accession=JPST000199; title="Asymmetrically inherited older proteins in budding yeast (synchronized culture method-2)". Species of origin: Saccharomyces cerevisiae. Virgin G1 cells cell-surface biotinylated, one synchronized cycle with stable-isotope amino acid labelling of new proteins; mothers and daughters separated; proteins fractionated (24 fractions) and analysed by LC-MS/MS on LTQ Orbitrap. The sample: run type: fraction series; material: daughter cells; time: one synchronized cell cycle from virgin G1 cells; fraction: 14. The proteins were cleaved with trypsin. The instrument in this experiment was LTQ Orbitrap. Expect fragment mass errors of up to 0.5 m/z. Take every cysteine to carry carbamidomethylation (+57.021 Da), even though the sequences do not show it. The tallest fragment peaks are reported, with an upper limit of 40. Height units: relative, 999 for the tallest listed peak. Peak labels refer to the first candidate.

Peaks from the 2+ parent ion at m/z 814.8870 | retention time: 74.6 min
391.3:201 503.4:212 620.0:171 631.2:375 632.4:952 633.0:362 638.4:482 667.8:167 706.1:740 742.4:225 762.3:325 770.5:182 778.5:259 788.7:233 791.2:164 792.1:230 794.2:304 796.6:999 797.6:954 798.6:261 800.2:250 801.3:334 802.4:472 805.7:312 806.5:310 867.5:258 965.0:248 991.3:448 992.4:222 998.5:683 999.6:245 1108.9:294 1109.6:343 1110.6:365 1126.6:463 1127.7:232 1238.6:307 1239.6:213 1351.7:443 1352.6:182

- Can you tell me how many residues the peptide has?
  The peptide is 13 residues long.

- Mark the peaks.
    638.4 y5
  867.5 y7
  998.5 y8
  1126.6 y9
  632.4 y10^2+
  706.1 y11^2+
  503.4 b4
  631.2 b5
  762.3 b6
  991.3 b8
  805.7 precursor-18^2+
  992.4 b8 13C
  999.6 y8 13C
  1127.7 y9 13C

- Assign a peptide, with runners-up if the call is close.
  SMFHQMNDLQIMK(+6.02) - secure, 99%

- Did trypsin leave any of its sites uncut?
  None were missed.

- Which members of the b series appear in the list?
  b4, b5, b6 and b8.